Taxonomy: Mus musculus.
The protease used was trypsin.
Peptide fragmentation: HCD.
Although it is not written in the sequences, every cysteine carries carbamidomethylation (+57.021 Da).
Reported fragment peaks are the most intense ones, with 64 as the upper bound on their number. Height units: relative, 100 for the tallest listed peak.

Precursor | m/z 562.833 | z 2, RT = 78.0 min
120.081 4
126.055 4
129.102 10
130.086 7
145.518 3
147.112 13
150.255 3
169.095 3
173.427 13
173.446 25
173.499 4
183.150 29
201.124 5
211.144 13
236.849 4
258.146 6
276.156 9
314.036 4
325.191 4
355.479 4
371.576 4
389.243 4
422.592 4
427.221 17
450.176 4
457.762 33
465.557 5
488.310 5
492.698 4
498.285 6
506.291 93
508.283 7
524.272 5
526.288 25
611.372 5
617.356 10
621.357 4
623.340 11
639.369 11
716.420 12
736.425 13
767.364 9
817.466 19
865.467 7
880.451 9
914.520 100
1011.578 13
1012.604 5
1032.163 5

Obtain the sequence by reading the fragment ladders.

The precursor sits at m/z 562.833 with charge 2+, so the neutral mass is 1123.651 Da.

Take water plus a proton (19.018) as the start and read the y series from the C-terminus:
y1 147.112: +128.094 = K
y2 276.156: +129.044 = E
y3 389.243: +113.087 = L/I
y4 488.310: +99.067 = V
y5 617.356: +129.046 = E
y6 716.420: +99.064 = V
y7 817.466: +101.046 = T
y8 914.520: +97.054 = P
y9 1011.578: +97.058 = P
The whole peptide (MH+) lies 113.08 above the last y ion, matching L/I

Series: b; read from: N-terminus; start: a proton (1.007):
b2 211.144: +210.137 = perhaps L/I + P (order unknown)
b? 736.425: +525.281 = a gap, not read here
Subtracting water and the last b ion from MH+: 370.22 = a gap, not read here

With a calculated mass of 1123.649 Da, IPPTVEVIEK is the matched peptide. The ladders do not distinguish L from I.

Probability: 99%
Peak identities:
  147.112 y1
  276.156 y2
  389.243 y3
  488.310 y4
  617.356 y5
  716.420 y6
  817.466 y7
  914.520 y8
  457.762 y8++
  1011.578 y9
  506.291 y9++
  211.144 b2
  736.425 b7
  129.102 y1-H2O
  130.086 y1-NH3
  258.146 y2-H2O
  183.150 a2
  201.124 internal TV
  427.221 internal PTVE
  524.272 internal PPTVE
  526.288 internal PTVEV
  623.340 internal PPTVEV
  639.369 internal PTVEVI